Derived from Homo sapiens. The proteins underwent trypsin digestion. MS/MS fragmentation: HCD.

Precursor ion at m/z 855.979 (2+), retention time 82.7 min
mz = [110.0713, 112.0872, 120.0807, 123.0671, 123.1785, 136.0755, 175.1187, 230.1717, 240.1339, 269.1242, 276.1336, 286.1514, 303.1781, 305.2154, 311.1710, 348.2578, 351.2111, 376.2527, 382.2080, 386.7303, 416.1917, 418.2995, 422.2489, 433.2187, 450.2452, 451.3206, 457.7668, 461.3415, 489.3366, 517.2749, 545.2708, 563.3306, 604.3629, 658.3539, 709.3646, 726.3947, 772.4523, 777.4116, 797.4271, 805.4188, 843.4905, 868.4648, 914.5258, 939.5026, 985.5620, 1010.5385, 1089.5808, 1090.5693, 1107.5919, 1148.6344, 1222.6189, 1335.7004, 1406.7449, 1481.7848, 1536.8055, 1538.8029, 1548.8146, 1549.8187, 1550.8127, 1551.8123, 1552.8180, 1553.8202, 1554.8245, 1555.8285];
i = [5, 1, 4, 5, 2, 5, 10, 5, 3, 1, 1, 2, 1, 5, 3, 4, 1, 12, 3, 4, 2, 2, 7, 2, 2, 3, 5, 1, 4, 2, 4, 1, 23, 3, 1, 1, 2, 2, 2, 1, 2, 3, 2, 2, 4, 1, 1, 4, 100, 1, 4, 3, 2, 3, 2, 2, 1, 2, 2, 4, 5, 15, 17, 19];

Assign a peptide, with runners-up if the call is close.
1. [+304.2071]-ALDPAAAAYLFQR	0.99

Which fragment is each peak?
y1+ (175.1187) | y2+ (303.1781) | y3+ (450.2452) | y4+ (563.3306) | y5+ (726.3947) | y6+ (797.4271) | y7+ (868.4648) | y8+ (939.5026) | y9+ (1010.5385) | y10+ (1107.5919) | y11+ (1222.6189) | y12+ (1335.7004) | b1+ (376.2527) | b2+ (489.3366) | b3+ (604.3629) | b5+ (772.4523) | b6+ (843.4905) | b7+ (914.5258) | b8+ (985.5620) | b9+ (1148.6344) | y2-NH3+ (286.1514) | y3-NH3+ (433.2187) | y5-NH3+ (709.3646) | y10-NH3+ (1090.5693) | a1+ (348.2578) | a2+ (461.3415) | internal PAA (240.1339) | internal FQ (276.1336) | internal PAAA (311.1710) | internal PAAAA (382.2080) | internal PAAAAY (545.2708) | imm(R-NH3) (112.0872) | imm(F) (120.0807) | imm(Y) (136.0755) | intact tag (305.2154)

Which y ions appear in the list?
y1, y2, y3, y4, y5, y6, y7, y8, y9, y10, y11 and y12.